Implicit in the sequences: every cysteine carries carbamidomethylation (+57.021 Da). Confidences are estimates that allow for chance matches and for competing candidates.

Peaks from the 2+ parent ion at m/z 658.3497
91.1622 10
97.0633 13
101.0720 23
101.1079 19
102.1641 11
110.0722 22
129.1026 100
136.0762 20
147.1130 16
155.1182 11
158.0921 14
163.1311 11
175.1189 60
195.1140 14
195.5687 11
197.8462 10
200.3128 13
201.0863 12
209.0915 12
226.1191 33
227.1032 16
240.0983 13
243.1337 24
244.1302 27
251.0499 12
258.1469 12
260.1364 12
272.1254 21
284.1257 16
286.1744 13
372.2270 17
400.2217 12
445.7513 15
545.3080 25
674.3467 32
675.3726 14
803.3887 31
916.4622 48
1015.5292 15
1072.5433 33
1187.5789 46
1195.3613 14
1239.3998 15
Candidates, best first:
  KDGVLEEQIER (confidence 99%)
PTMs: none | Mass error: +5.2 ppm | Matched intensity: 56% | From protein: Nuclear cap-binding protein subunit 1 (NCBP1, Q09161) | Residues: 684-694 | Residues whose order the peaks leave open: Q8-E10
Annotation:
175.1189: y1
916.4622: y7
1187.5789: y10
1072.5433: y9
226.1191: b2-H2O
674.3467: y5
803.3887: y6
244.1302: b2
545.3080: y4
243.1337: LE internal
101.0720: Q immonium
272.1254: DGV internal
101.1079: a1
372.2270: a4
227.1032: b2-NH3
284.1257: b3-NH3
1015.5292: y8
158.0921: y1-NH3
400.2217: b4

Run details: The sample comes from Homo sapiens. Cleaved with trypsin. MS2 spectra: HCD, acquired on Q Exactive.